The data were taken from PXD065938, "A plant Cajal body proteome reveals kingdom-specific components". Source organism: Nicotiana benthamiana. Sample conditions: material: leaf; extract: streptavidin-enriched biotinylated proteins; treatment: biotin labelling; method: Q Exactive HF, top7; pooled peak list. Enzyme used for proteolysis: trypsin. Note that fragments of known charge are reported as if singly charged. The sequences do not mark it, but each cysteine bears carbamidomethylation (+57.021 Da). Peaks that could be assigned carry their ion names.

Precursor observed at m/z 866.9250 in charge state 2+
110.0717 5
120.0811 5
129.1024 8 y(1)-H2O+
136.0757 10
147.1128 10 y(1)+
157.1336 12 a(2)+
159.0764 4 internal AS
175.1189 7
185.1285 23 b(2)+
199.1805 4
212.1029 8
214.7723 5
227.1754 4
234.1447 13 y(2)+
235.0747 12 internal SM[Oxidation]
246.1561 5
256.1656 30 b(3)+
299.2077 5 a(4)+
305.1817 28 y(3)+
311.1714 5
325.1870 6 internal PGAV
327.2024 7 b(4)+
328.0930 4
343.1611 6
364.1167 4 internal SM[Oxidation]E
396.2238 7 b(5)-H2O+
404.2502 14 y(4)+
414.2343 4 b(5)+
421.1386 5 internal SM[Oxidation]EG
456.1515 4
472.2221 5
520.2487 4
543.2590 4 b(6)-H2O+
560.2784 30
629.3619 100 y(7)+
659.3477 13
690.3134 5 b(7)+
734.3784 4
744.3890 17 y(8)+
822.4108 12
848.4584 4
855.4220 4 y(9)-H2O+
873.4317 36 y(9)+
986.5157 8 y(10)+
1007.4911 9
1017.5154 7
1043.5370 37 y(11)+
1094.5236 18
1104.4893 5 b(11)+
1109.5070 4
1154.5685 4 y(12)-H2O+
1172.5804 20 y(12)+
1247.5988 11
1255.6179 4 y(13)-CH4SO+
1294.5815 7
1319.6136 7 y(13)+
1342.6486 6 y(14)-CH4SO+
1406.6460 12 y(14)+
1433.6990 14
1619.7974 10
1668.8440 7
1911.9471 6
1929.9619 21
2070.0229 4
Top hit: ALAASM[Oxidation]EGIEDPGAVASK (confidence 99%)
PTMs: oxidation on M6
Formula: C72H121N19O28S
Backbone bonds with an ion: 14 of 17
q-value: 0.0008
Residues the ladder does not order: A1-L2, P12-A14